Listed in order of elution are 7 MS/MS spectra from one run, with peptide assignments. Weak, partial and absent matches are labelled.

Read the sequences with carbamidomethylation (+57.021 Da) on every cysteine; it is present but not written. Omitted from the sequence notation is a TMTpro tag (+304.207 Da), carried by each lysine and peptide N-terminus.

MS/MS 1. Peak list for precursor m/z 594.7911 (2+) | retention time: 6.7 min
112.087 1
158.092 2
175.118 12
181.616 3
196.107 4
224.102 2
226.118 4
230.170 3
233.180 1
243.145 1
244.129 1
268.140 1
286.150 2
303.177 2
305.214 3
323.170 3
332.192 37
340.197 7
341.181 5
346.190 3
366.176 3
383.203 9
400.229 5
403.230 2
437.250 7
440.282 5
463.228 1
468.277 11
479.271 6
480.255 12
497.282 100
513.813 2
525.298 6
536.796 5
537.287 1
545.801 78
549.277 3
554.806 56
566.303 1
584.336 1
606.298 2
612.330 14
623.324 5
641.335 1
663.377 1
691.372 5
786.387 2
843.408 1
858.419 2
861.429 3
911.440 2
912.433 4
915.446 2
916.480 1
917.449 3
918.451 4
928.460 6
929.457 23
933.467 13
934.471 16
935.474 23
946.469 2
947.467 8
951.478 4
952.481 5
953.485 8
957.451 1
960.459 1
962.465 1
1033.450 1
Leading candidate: YGS(+79.97)PPQR
Match probability: 99%
Ions assigned: 497.282 -> y4 | 545.801 -> precursor-H3PO4^2+ | 175.118 -> y1 | 480.255 -> y4-NH3 | 468.277 -> b1 | 383.203 -> y3-NH3 | 479.271 -> y4-H2O | 525.298 -> b2 | 691.372 -> b4-H3PO4 | 400.229 -> y3 | 623.324 -> y6-H3PO4 | 440.282 -> a1 | 226.118 -> int(PQ) | 323.170 -> int(PPQ) | 305.214 -> intact tag | 303.177 -> y2 | 286.150 -> y2-NH3 | 158.092 -> y1-NH3 | 566.303 -> y5-H3PO4 | 916.480 -> b6-H3PO4 | 112.087 -> immonium R-NH3

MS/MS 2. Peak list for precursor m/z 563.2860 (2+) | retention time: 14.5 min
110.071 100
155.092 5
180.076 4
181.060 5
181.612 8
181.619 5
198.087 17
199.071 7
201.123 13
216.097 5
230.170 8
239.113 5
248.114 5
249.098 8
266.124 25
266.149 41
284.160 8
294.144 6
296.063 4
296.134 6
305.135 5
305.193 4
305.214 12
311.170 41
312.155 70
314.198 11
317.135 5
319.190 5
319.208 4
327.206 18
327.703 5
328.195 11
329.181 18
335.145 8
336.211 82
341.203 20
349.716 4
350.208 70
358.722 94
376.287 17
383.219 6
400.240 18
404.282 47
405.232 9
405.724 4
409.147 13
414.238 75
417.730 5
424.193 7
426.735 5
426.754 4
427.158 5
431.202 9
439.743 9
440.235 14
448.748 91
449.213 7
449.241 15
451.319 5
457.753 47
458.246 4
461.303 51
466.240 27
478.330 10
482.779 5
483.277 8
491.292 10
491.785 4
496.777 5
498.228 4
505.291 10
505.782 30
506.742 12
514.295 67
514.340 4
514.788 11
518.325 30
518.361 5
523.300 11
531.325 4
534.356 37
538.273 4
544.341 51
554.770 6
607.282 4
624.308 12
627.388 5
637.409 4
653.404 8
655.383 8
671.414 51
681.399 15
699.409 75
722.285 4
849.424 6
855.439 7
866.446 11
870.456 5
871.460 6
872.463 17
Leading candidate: VGTHQS(+79.97)L
Match probability: 99%
Ions assigned: 110.071 -> immonium H | 448.748 -> b6-H3PO4^2+ | 699.409 -> b4 | 414.238 -> b5^2+ | 350.208 -> b4^2+ | 514.295 -> precursor-H3PO4^2+ | 671.414 -> a4 | 461.303 -> b2 | 544.341 -> b3-H2O | 404.282 -> b1 | 534.356 -> a3 | 466.240 -> y4-H3PO4 | 266.124 -> int(HQ) | 341.203 -> b4-H2O^2+ | 329.181 -> y3-H3PO4 | 376.287 -> a1 | 681.399 -> b4-H2O | 409.147 -> y3-H2O | 201.123 -> y2-H3PO4 | 624.308 -> y6-H3PO4 | 305.214 -> intact tag | 405.232 -> b5-H2O^2+ | 424.193 -> int(GTHQ) | 554.770 -> precursor-NH3^2+ | 296.134 -> int(GTH) | 239.113 -> int(TH) | 427.158 -> y3 | 296.063 -> int(QS(+79.97)) | 722.285 -> y6 | 405.724 -> b5-NH3^2+

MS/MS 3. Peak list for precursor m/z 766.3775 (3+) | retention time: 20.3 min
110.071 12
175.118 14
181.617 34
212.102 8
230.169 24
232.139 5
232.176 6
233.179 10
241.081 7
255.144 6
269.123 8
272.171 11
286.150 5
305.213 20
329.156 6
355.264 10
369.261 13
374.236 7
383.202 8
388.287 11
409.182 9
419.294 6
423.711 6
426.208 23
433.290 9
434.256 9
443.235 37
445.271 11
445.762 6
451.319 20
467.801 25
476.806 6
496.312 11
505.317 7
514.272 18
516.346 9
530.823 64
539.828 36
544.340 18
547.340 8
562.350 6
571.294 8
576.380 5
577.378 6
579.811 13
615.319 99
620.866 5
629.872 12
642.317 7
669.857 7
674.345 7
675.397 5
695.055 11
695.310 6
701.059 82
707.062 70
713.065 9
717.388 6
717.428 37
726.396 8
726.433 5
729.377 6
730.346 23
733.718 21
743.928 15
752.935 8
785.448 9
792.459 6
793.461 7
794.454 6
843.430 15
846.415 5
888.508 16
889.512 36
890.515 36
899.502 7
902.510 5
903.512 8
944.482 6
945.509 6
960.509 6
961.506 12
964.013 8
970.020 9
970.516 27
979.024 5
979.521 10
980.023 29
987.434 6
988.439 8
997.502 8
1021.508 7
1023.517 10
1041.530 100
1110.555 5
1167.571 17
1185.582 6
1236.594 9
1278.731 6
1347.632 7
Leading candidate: KQS(+79.97)GS(+79.97)PTLDTAPNGR
Match probability: 99%
Ions assigned: 1041.530 -> y10 | 615.319 -> y6 | 443.235 -> y4 | 467.801 -> b3-H3PO4^2+ | 426.208 -> y4-NH3 | 730.346 -> y7 | 733.718 -> precursor-H3PO4^3+ | 305.213 -> intact tag | 514.272 -> y5 | 1167.571 -> y12-H3PO4 | 843.430 -> y8 | 175.118 -> y1 | 579.811 -> b5-H3PO4^2+ | 369.261 -> b1^2+ | 496.312 -> b4-H3PO4^2+ | 1023.517 -> y10-H2O | 433.290 -> b2^2+ | 269.123 -> int(PNG) | 944.482 -> y9 | 329.156 -> y3-NH3 | 1110.555 -> y11-H3PO4 | 232.139 -> y2

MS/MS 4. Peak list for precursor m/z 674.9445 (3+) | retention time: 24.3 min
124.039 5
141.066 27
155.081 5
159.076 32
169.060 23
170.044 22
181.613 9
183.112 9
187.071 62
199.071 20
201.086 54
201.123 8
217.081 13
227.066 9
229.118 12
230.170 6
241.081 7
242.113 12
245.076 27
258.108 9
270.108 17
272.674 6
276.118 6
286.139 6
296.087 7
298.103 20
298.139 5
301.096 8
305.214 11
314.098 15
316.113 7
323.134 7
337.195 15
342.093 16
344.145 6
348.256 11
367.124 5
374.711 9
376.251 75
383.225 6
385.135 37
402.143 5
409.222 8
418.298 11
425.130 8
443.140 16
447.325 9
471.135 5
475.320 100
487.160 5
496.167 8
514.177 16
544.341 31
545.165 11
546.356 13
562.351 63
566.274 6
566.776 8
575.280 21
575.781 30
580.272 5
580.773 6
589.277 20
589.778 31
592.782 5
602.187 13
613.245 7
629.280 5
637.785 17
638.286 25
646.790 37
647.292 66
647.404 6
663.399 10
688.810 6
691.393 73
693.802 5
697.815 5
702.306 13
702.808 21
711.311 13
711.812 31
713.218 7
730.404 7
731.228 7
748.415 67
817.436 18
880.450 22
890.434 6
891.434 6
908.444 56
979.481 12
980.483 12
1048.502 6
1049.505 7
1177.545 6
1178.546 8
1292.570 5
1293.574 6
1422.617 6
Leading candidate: AVSEGCAS(+79.97)EDEVEGEA
Match probability: 99%
Ions assigned: 475.320 -> b2 | 376.251 -> b1 | 691.393 -> b4 | 748.415 -> b5 | 562.351 -> b3 | 908.444 -> b6 | 201.086 -> y2-H2O | 544.341 -> b3-H2O | 880.450 -> a6 | 298.103 -> int(EGE-H2O) | 980.483 -> b7 M+1 | 979.481 -> b7 | 305.214 -> intact tag | 348.256 -> a1 | 663.399 -> a4 | 447.325 -> a2 | 258.108 -> y3-H2O | 1178.546 -> b9-H3PO4 M+1 | 316.113 -> int(EGE) | 1049.505 -> b8-H3PO4 M+1 | 730.404 -> b5-H2O | 1293.574 -> b10-H3PO4 M+1 | 1177.545 -> b9-H3PO4 | 286.139 -> int(VEG) | 344.145 -> int(DEV) | 1048.502 -> b8-H3PO4 | 891.434 -> b6-H2O M+1 | 890.434 -> b6-H2O | 276.118 -> y3 | 1292.570 -> b10-H3PO4

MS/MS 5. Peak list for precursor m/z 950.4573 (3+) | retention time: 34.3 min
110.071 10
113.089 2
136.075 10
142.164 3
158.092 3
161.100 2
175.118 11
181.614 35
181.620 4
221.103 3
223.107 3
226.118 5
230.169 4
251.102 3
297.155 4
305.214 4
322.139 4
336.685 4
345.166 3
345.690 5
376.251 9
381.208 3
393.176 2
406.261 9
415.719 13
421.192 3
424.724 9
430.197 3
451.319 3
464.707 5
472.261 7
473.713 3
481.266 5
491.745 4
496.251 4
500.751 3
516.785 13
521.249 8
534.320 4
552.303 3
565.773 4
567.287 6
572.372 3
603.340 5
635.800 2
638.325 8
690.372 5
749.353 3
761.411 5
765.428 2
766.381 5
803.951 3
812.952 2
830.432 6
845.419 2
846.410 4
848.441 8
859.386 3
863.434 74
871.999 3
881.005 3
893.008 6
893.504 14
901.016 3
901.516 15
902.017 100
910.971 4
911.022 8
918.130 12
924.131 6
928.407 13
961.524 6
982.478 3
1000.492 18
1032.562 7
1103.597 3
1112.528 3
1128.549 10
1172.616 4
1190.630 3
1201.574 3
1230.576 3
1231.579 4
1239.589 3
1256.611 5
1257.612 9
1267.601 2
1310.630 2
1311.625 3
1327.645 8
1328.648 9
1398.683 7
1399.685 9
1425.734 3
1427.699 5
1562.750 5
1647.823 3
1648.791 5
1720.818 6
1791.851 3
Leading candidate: TQS(+79.97)SASLAASYAAQQHPQAAASYR
Match probability: 75%
Close rivals: TQSS(+79.97)ASLAASYAAQQHPQAAASYR (confidence 20%)
Same sequence; the site is what is uncertain.
Ions assigned (top candidate): 863.434 -> y8 | 1000.492 -> y9 | 928.407 -> b6-H2O | 175.118 -> y1 | 136.075 -> immonium Y | 110.071 -> immonium H | 1128.549 -> y10 | 1328.648 -> y12 M+1 | 1399.685 -> y13 M+1 | 406.261 -> b1 | 848.441 -> b6-H3PO4 | 638.325 -> y6 | 1327.645 -> y12 | 1398.683 -> y13 | 1032.562 -> b8-H3PO4 | 567.287 -> y5 | 961.524 -> b7-H3PO4 | 1648.791 -> y15 | 1256.611 -> y11 | 761.411 -> b5-H3PO4 | 690.372 -> b4-H3PO4 | 766.381 -> y7 | 603.340 -> b3-H3PO4 | 305.214 -> intact tag | 496.251 -> y4 | 534.320 -> b2 | 491.745 -> y9-H2O^2+ | 297.155 -> int(PQA) | 322.139 -> int(ASY) | 846.410 -> y8-NH3 | 1239.589 -> y11-NH3 | 1103.597 -> b9-H3PO4 | 1190.630 -> b10-H3PO4 | 1201.574 -> b9 | 1311.625 -> y12-NH3 M+1 | 749.353 -> y7-NH3 | 1112.528 -> b8-H2O | 859.386 -> b5 | 500.751 -> y9^2+ | 158.092 -> y1-NH3 | 982.478 -> y9-H2O | 845.419 -> y8-H2O | 1310.630 -> y12-NH3 | 393.176 -> int(AASY)

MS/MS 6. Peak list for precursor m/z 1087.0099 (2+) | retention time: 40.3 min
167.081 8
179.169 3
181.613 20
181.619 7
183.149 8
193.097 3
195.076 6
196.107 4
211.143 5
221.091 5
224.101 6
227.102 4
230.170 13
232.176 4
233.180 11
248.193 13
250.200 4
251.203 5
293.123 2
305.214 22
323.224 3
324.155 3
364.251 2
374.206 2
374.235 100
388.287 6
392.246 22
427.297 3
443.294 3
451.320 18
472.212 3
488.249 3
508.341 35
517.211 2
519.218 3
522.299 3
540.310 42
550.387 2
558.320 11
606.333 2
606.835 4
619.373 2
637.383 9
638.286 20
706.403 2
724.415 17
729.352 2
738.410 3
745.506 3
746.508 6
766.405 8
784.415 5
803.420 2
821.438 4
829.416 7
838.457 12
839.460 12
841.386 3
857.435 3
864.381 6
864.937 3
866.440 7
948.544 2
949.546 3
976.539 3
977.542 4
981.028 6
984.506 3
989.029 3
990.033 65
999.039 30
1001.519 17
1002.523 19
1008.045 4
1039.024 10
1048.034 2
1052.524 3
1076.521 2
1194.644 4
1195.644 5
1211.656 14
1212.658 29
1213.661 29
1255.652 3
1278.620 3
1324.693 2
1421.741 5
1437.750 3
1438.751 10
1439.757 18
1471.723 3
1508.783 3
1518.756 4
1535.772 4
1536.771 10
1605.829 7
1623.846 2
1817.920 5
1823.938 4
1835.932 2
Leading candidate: S(+79.97)PS(+79.97)PEPIYNSEGK
Match probability: 99%
Ions assigned: 508.341 -> y2 | 305.214 -> intact tag | 638.286 -> b3-H3PO4 | 1002.523 -> y6 M+1 | 451.320 -> y1 | 1001.519 -> y6 | 724.415 -> y4 | 1211.656 -> y8 | 839.460 -> y5 M+1 | 838.457 -> y5 | 637.383 -> y3 | 864.381 -> b5-H3PO4 | 821.438 -> y5-NH3 | 1437.750 -> y10 | 472.212 -> b1 | 706.403 -> y4-H2O | 619.373 -> y3-H2O | 606.333 -> y8^2+

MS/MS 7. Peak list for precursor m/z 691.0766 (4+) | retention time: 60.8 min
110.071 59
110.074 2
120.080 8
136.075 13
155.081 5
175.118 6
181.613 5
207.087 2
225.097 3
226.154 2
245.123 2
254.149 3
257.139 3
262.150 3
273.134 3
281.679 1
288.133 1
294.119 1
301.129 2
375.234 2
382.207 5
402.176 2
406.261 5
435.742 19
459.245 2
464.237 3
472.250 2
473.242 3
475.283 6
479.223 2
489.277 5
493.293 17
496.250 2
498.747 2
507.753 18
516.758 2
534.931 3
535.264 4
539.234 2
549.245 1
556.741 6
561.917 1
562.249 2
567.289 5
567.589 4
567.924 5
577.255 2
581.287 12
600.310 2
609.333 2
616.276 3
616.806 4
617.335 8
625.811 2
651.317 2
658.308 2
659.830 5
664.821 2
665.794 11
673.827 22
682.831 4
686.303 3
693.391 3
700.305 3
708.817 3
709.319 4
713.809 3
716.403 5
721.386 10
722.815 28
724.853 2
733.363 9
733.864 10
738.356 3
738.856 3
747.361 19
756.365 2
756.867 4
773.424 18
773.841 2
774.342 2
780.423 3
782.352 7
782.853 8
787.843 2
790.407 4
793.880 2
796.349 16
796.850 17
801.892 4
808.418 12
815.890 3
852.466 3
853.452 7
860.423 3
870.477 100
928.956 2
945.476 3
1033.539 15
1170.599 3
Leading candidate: TSPMSHS(+79.97)FANFHYPGVQNLSR
Match probability: 98%
Ions assigned: 870.477 -> y8 | 110.071 -> immonium H | 722.815 -> b10^2+ | 673.827 -> b10-H3PO4^2+ | 747.361 -> b11-H3PO4^2+ | 435.742 -> y8^2+ | 507.753 -> b7-H3PO4^2+ | 773.424 -> y7 | 796.850 -> b11^2+ M+1 | 493.293 -> b2 | 796.349 -> b11^2+ | 1033.539 -> y9 | 136.075 -> immonium Y | 808.418 -> b5 | 581.287 -> b8-H3PO4^2+ | 665.794 -> b9^2+ | 721.386 -> b4 | 120.080 -> immonium F | 617.335 -> y5 | 853.452 -> y8-NH3 | 475.283 -> b2-H2O | 556.741 -> b7^2+ | 175.118 -> y1 | 489.277 -> y4 | 406.261 -> b1 | 155.081 -> int(PG) | 716.403 -> y6 | 382.207 -> int(PGVQ) | 790.407 -> b5-H2O | 616.806 -> b9-H3PO4^2+ | 225.097 -> int(SH) | 262.150 -> y2 | 815.890 -> b12-H3PO4^2+ | 473.242 -> b6^2+ | 273.134 -> int(HY-CO) | 254.149 -> int(PGV) | 852.466 -> y8-H2O | 780.423 -> a5 | 693.391 -> a4 | 464.237 -> b6-H2O^2+ | 945.476 -> b6 | 1170.599 -> y10 | 713.809 -> b10-H2O^2+ | 472.250 -> y4-NH3 | 609.333 -> int(PGVQNL) | 301.129 -> int(HY) | 600.310 -> y5-NH3 | 496.250 -> int(PGVQN) | 375.234 -> y3 | 787.843 -> b11-NH3^2+ | 207.087 -> int(SH-H2O) | 245.123 -> y2-NH3

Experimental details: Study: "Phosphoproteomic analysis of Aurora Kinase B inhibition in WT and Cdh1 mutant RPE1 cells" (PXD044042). The specimen is from Homo sapiens. Conditions of this sample: strain: RPE1; material: cells; tmt mix: wild type and Cdh1 mutant, barasertib and untreated. The peptides come from proteins digested with trypsin. Precursors were fragmented using HCD; instrument: Orbitrap Eclipse.